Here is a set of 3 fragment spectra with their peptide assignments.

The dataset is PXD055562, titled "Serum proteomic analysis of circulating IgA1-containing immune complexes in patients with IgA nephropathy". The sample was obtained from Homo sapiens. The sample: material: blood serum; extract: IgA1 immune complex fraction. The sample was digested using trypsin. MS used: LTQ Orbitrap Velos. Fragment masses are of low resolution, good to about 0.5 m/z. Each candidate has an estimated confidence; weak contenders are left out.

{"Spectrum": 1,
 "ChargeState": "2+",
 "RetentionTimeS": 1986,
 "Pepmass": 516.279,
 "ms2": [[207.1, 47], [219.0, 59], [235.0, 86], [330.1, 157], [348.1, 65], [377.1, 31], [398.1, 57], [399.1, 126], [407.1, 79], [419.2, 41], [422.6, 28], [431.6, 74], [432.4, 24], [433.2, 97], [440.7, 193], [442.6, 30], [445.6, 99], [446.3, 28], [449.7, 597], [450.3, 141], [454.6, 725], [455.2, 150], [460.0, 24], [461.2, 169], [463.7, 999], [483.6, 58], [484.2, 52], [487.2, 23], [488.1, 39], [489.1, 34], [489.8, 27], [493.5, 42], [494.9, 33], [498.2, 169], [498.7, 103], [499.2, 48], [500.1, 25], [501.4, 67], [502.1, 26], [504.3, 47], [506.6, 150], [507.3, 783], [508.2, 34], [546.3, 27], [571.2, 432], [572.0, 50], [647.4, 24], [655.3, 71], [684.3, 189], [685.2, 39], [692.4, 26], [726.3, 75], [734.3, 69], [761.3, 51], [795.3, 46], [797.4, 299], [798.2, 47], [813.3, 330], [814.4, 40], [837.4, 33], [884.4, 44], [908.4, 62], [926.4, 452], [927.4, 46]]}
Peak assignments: 219.0 -> y(2); 377.1 -> y(4); 571.2 -> y(6); 684.3 -> y(7); 797.4 -> y(8); 399.1 -> y(8)^2; 884.4 -> y(9); 235.0 -> b(2); 348.1 -> b(3); 461.2 -> b(4); 655.3 -> b(6); 726.3 -> b(7); 813.3 -> b(8); 926.4 -> b(9); 463.7 -> b(9)^2; 330.1 -> b(3)-H2O; 795.3 -> b(8)-H2O; 908.4 -> b(9)-H2O; 207.1 -> a(2); 433.2 -> a(4); 507.3 -> precursor-H2O^2; 685.2 -> y(7) 13C; 798.2 -> y(8) 13C; 814.4 -> b(8) 13C; 927.4 -> b(9) 13C
Best candidate: FSLLGHASIS
Confidence: high, 99%
PTMs: none; Monoisotopic mass: 1030.5447 Da; Species: Homo sapiens

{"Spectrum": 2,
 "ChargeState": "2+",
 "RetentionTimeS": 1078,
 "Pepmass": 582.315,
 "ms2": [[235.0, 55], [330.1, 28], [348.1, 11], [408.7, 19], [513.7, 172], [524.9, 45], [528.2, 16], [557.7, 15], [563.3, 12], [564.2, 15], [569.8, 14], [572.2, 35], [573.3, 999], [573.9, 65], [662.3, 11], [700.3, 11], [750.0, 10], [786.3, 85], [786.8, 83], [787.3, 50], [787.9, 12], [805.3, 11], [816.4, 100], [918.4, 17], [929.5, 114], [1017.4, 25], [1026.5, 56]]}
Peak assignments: 816.4 -> y(7); 929.5 -> y(8); 1026.5 -> y(9); 513.7 -> y(9)^2; 235.0 -> b(2); 348.1 -> b(3); 805.3 -> b(7); 918.4 -> b(8); 1017.4 -> b(9); 330.1 -> b(3)-H2O
Best candidate: HPLPQCEIVK
Confidence: high, 99%
PTMs: none; Monoisotopic mass: 1162.6169 Da; Species: Homo sapiens

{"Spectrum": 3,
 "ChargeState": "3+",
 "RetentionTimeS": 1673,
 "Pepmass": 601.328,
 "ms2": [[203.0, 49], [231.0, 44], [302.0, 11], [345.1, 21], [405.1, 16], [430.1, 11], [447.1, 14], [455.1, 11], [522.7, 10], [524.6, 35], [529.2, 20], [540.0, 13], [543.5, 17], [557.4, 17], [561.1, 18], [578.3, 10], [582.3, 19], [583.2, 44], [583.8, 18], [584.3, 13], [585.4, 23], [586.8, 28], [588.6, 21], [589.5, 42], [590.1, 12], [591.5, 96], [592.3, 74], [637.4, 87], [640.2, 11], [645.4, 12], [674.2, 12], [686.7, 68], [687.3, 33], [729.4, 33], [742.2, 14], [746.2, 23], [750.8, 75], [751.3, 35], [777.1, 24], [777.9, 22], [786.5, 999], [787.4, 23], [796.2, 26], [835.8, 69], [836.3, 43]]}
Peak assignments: 345.1 -> y(3); 586.8 -> y(10)^2; 637.4 -> y(11)^2; 686.7 -> y(12)^2; 750.8 -> y(13)^2; 786.5 -> y(14)^2; 835.8 -> y(15)^2; 231.0 -> b(2); 529.2 -> b(5); 729.4 -> b(13)^2; 203.0 -> a(2)
Best candidate: MVAQVTQTLKLEDTPK
Confidence: high, 99%
PTMs: none; Monoisotopic mass: 1800.9655 Da; Species: Homo sapiens